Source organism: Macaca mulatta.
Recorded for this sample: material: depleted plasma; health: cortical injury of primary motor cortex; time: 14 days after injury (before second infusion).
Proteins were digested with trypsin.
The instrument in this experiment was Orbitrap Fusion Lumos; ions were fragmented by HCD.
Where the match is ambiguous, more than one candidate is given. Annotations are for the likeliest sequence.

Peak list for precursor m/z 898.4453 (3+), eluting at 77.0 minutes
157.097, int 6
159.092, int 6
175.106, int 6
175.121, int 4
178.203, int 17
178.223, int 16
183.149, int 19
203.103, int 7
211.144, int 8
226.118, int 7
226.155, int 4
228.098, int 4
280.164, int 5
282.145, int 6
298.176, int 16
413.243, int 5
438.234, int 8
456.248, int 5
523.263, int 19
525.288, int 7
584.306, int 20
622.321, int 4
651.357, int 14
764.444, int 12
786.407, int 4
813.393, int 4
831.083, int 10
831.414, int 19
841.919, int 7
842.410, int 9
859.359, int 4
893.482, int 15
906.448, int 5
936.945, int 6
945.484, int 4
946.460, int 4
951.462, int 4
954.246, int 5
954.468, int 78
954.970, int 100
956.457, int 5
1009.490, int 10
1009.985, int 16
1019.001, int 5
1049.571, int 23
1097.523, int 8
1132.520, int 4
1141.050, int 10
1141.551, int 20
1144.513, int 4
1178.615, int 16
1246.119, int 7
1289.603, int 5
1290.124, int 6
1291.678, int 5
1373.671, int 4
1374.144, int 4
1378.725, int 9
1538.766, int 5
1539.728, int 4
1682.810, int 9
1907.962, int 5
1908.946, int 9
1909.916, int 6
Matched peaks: y1 at 175.12 | y5 at 523.26 | y6 at 651.36 | y7 at 764.44 | y8 at 893.48 | y10 at 1049.57 | y10++ at 525.29 | y11 at 1178.62 | y12 at 1291.68 | y13 at 1378.73 | y14 at 1538.77 | y15++ at 813.39 | y16 at 1682.81 | y16++ at 841.92 | y18 at 1907.96 | y18++ at 954.47 | y21++ at 1097.52 | y22++ at 1141.05 | y24++ at 1246.12 | y24+++ at 831.08 | b2 at 203.10 | b4 at 413.24 | b8 at 786.41 | y8-H2O++ at 438.23 | y19-H2O++ at 1009.49 | y19-NH3++ at 1009.99 | y22-NH3++ at 1132.52 | b3-H2O at 282.15 | a2 at 175.11 | internal-GV at 157.10 | internal-PL-CO at 183.15 | internal-PL at 211.14 | internal-QP at 226.12 | internal-PLS-H2O at 280.16 | internal-PLS at 298.18 | internal-PLSSA at 456.25 | internal-PLSSAQ at 584.31 | y24+++ iso1 at 831.41 | y18++ iso1 at 954.97 | y22++ iso1 at 1141.55
Matches:
1. TTPLSSAQPQGSC(cam)SLEGVEIKGGSFR (confidence 99%)
Calculated mass: 2692.3126 Da; Error: +0.5 ppm; Bonds covered: 16 of 25; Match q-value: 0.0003; Order not shown by the fragments: P3-L4, S6-Q8, P9-Q10, G17-V18, G22-F25